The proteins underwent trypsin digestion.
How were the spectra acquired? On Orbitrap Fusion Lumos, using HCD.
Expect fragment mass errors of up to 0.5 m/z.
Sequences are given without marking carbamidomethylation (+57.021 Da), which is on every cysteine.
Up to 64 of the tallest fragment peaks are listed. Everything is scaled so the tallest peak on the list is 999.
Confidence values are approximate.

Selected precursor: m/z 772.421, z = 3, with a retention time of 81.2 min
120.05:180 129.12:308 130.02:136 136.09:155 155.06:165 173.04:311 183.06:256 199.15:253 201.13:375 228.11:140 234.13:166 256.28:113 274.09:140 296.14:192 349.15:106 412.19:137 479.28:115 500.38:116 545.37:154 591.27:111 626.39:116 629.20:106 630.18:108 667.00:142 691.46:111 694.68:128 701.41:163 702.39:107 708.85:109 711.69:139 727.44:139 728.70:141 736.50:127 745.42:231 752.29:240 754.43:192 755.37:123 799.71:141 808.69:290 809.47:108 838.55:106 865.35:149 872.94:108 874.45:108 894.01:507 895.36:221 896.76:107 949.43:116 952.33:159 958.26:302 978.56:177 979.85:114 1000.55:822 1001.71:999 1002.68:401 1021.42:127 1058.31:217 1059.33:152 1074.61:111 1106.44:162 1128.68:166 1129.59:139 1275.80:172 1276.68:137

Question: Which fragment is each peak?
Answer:
234.13	y2 +SK
349.15	y3 +D
591.27	y5 +EL
1000.55	y9
1128.68	y10 +K
1275.80	y11 +F
752.29	y13^2 +NL
808.69	y14^2 +L
865.35	y15^2 +L
894.01	y16^2 +G
958.26	y17^2 +E
1001.71	y18^2 +S
1058.31	y19^2 +L
201.13	b2 +EA
129.12	y1-18
701.41	y6-18
183.06	b2-18
173.04	a2
296.14	y5^2 or b3-18
120.05	immonium F
1129.59	y10 13C
1276.68	y11 13C

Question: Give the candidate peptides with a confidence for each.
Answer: EALSEGLLNLFKPAIQELDSK - firm